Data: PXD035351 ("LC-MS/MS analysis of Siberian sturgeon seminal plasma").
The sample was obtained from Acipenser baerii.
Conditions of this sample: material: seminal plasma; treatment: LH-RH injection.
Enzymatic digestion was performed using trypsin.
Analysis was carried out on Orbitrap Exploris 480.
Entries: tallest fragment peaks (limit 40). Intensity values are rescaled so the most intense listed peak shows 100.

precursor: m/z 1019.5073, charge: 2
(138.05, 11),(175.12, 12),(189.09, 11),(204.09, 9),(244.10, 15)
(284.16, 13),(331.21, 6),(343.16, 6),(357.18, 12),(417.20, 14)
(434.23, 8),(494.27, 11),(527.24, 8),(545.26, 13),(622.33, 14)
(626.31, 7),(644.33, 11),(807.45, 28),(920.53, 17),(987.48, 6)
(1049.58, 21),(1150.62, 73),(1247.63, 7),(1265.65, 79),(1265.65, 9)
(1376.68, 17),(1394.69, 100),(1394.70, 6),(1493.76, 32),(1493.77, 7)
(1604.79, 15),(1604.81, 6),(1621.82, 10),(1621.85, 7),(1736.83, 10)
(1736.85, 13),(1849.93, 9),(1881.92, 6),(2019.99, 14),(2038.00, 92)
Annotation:
175.12	y1 +R
331.21	y3 +GV
494.27	y4 +Y
622.33	y5 +Q
807.45	y7 +GK
920.53	y8 +L
1049.58	y9 +E
1150.62	y10 +T
1265.65	y11 +N[Deamidated]
1394.69	y12 +E
1493.76	y13 +V
1621.82	y14 +Q
1736.85	y15 +D
1849.93	y16 +I
189.09	b2 +ST
417.20	b4 +ID
545.26	b5 +Q
644.33	b6 +V
1376.68	y12-H2O
1604.79	y14-NH3
284.16	b3-H2O
527.24	b5-H2O
626.31	b6-H2O
343.16	int DQV
357.18	int IDQ
Putative IDs:
* STIDQVEN[Deamidated]TELGKQYGVR (99%)
Modified residues: deamidation on N8
Monoisotopic mass: 2037.0015 Da
Precursor mass error: -0.7 ppm
Intensity explained: 72%
Cleavages seen: 14 of 17
Protein match: Apolipoprotein A-I-like (APOA1, A0AAD8CEY7)
Position in protein: 51-68
Order not shown by the fragments: S1-T2, G12-K13, G16-V17